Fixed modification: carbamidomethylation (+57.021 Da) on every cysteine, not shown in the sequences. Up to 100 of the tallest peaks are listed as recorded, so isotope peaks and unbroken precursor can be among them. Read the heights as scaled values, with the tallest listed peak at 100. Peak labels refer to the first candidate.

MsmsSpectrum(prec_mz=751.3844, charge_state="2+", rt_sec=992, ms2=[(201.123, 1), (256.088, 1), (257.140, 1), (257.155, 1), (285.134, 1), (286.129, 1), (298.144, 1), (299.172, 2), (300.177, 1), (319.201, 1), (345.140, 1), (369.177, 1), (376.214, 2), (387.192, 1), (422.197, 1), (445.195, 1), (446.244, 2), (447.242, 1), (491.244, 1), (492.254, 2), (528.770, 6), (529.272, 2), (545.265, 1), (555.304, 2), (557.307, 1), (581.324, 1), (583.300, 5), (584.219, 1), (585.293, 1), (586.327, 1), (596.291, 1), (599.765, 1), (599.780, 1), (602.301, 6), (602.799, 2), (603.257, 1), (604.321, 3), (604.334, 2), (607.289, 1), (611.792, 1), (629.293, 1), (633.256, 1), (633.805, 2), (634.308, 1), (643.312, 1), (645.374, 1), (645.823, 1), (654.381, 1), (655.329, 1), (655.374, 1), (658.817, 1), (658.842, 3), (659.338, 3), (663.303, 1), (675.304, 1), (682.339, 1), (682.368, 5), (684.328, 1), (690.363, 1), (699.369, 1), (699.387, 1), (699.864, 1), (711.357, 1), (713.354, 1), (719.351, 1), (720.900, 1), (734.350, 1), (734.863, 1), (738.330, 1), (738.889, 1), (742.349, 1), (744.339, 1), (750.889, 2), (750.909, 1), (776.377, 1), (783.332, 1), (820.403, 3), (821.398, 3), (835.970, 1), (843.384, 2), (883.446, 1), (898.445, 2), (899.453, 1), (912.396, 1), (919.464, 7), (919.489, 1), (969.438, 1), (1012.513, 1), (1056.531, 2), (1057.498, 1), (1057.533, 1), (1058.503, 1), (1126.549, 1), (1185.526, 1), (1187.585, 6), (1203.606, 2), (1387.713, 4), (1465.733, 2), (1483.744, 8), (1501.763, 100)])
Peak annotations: y3 (319.201) | y4 (376.214) | y5 (491.244) | y6 (604.334) | y7 (719.351) | y8 (820.403) | y9 (919.464) | y10 (1056.531) | y10(2+) (528.770) | y11 (1203.606) | y11(2+) (602.301) | y12(2+) (658.842) | y13 (1387.713) | b3 (299.172) | b4 (446.244) | b5 (583.300) | b6 (682.368) | b8 (898.445) | b10 (1126.549) | y2-NH3 (201.123) | y6-H2O (586.327) | b12-H2O(2+) (633.805) | a5 (555.304) | precursor (1501.763) | DGTA internal (345.140) | TDLD internal (445.195) | y10(2+) isotope (529.272) | y11(2+) isotope (602.799) | b12-H2O(2+) isotope (634.308) | b8 isotope (899.453) | y10 isotope (1057.533)
First choice: NALFHVTDLDGTAK - almost certain
Mods: none
Chemical formula: C66H104N18O22
Precursor mass error: -2.0 ppm
Protein: Peptidoglycan glycosyltransferase (Amuc_0652, B2UPL2)
Residues: 574-587
Organism: Akkermansia muciniphila
Neutral mass: 1500.754 Da
Order not shown by the fragments: T12-K14

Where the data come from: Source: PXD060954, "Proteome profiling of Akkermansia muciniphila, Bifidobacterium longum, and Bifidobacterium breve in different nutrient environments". The sample was taken from Akkermansia muciniphila ATCC BAA-835. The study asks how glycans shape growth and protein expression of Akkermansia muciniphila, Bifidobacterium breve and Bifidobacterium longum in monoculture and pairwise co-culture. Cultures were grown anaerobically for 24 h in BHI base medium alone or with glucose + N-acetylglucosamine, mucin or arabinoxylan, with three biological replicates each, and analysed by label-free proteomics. Sample conditions: strain: ATCC BAA-835; treatment: monoculture; medium: BHI base medium; material: cell pellet; time: 24 h. Proteins were digested with trypsin. The data come from timsTOF Pro.